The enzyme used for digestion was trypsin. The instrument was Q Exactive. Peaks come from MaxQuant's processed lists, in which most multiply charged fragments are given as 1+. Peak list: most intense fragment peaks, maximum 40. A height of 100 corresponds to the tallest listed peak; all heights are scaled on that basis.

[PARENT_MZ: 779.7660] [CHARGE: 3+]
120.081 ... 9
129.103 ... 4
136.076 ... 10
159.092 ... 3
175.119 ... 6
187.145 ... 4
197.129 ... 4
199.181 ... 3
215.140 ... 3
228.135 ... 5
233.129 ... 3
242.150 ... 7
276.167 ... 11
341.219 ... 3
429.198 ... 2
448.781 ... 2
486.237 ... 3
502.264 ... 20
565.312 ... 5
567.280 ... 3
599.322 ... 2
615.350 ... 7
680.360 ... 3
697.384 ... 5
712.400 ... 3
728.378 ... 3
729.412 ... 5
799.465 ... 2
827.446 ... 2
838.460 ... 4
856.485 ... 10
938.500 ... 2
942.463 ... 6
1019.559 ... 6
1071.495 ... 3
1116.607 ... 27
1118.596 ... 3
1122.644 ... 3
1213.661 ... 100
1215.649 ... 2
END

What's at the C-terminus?
That is arginine (R).

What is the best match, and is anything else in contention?
LQVENLLNLSPPYGALIPETR
Chance of being right: 99%
Other candidates: n/a

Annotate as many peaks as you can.
175.119	y1
276.167	y2
502.264	y4
615.350	y5
799.465	y7
856.485	y8
1019.559	y9
1116.607	y10
1213.661	y11
242.150	b2
341.219	b3
697.384	b6
567.280	b5-NH3
680.360	b6-NH3
228.135	internal-QV
486.237	internal-PPYGA
599.322	internal-PPYGAL
136.076	immonium Y